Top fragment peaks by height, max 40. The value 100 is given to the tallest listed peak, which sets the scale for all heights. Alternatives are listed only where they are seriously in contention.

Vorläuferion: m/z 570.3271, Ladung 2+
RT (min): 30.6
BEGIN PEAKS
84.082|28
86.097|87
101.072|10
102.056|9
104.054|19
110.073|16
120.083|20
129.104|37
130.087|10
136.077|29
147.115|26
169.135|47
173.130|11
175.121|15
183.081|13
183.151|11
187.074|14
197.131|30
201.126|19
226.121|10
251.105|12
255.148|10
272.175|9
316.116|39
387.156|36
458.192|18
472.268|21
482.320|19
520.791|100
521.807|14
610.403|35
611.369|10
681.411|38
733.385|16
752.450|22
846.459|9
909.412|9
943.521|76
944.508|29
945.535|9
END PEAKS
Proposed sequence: VPPILQETDK
Match probability: 99%
Formula: C51H86N12O17
Backbone bonds with an ion: 5 of 9
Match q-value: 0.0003
Taxon: Homo sapiens
Cleavage: one end was not made by the enzyme
Residues whose order the peaks leave open: L5-D9
Fragment assignments:
BEGIN PEAKS
84.082|28 (imm(K-NH3))
86.097|87 (imm(L/I))
101.072|10 (imm(Q))
102.056|9 (imm(E))
104.054|19 (n/a)
110.073|16 (n/a)
120.083|20 (n/a)
129.104|37 (y1-H2O)
130.087|10 (y1-NH3)
136.077|29 (n/a)
147.115|26 (y1)
169.135|47 (a2)
173.130|11 (n/a)
175.121|15 (n/a)
183.081|13 (n/a)
183.151|11 (n/a)
187.074|14 (n/a)
197.131|30 (b2)
201.126|19 (n/a)
226.121|10 (n/a)
251.105|12 (n/a)
255.148|10 (n/a)
272.175|9 (n/a)
316.116|39 (n/a)
387.156|36 (n/a)
458.192|18 (n/a)
472.268|21 (y8^2)
482.320|19 (n/a)
520.791|100 (y9^2)
521.807|14 (n/a)
610.403|35 (n/a)
611.369|10 (n/a)
681.411|38 (n/a)
733.385|16 (y6)
752.450|22 (n/a)
846.459|9 (y7)
909.412|9 (n/a)
943.521|76 (y8)
944.508|29 (n/a)
945.535|9 (n/a)
END PEAKS

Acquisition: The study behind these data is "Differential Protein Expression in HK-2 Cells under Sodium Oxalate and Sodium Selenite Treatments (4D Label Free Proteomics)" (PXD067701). Derived from Homo sapiens. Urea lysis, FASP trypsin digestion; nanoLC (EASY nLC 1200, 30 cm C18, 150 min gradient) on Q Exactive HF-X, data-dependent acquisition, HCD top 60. Conditions of this sample: strain: HK-2; material: cells. Digestion enzyme: trypsin. Fragmented using HCD.